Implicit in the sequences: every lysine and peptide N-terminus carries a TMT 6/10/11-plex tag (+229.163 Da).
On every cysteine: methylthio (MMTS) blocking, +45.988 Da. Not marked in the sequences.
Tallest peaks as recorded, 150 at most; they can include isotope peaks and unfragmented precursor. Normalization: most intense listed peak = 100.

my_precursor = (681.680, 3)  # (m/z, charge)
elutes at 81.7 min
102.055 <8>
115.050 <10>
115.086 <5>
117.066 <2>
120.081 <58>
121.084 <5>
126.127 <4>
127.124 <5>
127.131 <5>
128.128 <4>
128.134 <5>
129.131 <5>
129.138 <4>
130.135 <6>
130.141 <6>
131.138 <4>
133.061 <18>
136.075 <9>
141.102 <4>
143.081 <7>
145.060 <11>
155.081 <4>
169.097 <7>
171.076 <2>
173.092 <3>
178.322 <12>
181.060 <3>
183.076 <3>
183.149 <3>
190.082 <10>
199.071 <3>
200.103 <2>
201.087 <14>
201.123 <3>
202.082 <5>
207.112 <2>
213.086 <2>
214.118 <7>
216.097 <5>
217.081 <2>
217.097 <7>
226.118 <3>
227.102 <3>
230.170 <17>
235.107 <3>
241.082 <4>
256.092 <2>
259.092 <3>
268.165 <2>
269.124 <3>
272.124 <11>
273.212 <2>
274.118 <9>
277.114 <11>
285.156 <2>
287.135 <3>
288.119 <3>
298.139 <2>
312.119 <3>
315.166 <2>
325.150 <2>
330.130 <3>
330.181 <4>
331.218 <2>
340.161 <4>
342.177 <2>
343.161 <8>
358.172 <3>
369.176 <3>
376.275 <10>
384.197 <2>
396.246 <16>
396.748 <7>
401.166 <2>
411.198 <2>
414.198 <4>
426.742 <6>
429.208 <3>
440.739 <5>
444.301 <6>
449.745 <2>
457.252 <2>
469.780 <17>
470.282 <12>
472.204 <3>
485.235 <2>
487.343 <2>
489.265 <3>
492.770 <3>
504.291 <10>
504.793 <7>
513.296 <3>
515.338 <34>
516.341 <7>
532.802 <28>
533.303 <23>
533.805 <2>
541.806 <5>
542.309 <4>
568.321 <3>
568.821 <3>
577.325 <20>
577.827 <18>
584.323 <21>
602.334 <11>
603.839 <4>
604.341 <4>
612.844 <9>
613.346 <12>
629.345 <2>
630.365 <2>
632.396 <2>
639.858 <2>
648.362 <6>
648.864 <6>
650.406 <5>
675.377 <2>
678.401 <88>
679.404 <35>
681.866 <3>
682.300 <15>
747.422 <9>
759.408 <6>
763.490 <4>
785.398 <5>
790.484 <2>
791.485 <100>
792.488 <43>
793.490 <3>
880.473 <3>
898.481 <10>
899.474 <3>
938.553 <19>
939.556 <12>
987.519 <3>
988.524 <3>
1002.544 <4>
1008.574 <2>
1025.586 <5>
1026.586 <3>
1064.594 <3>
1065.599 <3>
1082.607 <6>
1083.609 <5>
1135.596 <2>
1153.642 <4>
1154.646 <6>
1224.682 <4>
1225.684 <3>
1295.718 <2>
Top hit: TLAYLFSGAAAAAEAESGGG
Chance of being right: 99%
PTMs: only the fixed ones | Monoisotopic mass: 2042.0159 Da | Explained intensity: 59% | Cleavages seen: 14 of 19 | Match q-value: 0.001 | Protein: Myosin-1 (Myh1, Q5SX40) | Organism: Mus musculus | Neutral mass: 2042.018 Da | Cleavage: one end was not made by the enzyme
Assignments: 791.485 [b5]; 678.401 [b4]; 120.081 [imm. F]; 792.488 [b5 13C]; 679.404 [b4 13C]; 515.338 [b3]; 938.553 [b6]; 133.061 [y2]; 230.170 [cleaved tag]; 201.087 [internal-AE]; 939.556 [b6 13C]; 277.114 [y4]; 145.060 [internal-SG]; 272.124 [internal-AAE]; 190.082 [y3]; 115.050 [y2-H2O]; 136.075 [imm. Y]; 343.161 [internal-AAAE]; 102.055 [imm. E]; 516.341 [b3 13C]; 143.081 [internal-AA]; 214.118 [internal-AAA]; 444.301 [b2]; 1082.607 [b8]; 1154.646 [b9 13C]; 130.141 [tag reporter]; 130.135 [tag reporter]; 115.086 [internal-AA-CO]; 129.131 [tag reporter]; 202.082 [internal-SGG]; 121.084 [imm. F 13C]; 650.406 [a4]; 128.134 [tag reporter]; 127.131 [tag reporter]; 1025.586 [b7]; 127.124 [tag reporter]; 216.097 [internal-SGA]; 1083.609 [b8 13C]; 1153.642 [b9]; 128.128 [tag reporter]; 126.127 [tag reporter]; 763.490 [a5]; 129.138 [tag reporter]; 131.138 [tag reporter]; 1224.682 [b10]; 1026.586 [b7 13C]; 235.107 [internal-AY]; 199.071 [internal-ES-H2O]; 1225.684 [b10 13C]; 183.076 [internal-AE-H2O]; 793.490 [b5 13C2]; 288.119 [internal-AES]; 312.119 [internal-EAE-H2O]; 173.092 [internal-AE-CO]; 330.130 [internal-EAE]; 1065.599 [b8-H2O 13C]; 1064.594 [b8-H2O]; 287.135 [internal-SGAA]; 1295.718 [b11]; 331.218 [b1]; 285.156 [internal-AAAA]; 117.066 [internal-SG-CO]; 217.081 [internal-ES]; 200.103 [internal-GAA]; 401.166 [internal-AEAE]; 207.112 [internal-AY-CO]; 487.343 [a3]

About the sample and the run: The sample material stems from Mus musculus. Sample details: strain: C57BL/6J; material: quadriceps muscle; extract: TiO2 phosphopeptide enrichment (acetyl-lysine flow-through); sex: female; mixed groups: young, aged, aged + Corylin, pooled reference. Enzyme: trypsin. Analysis was carried out on Orbitrap Fusion Lumos.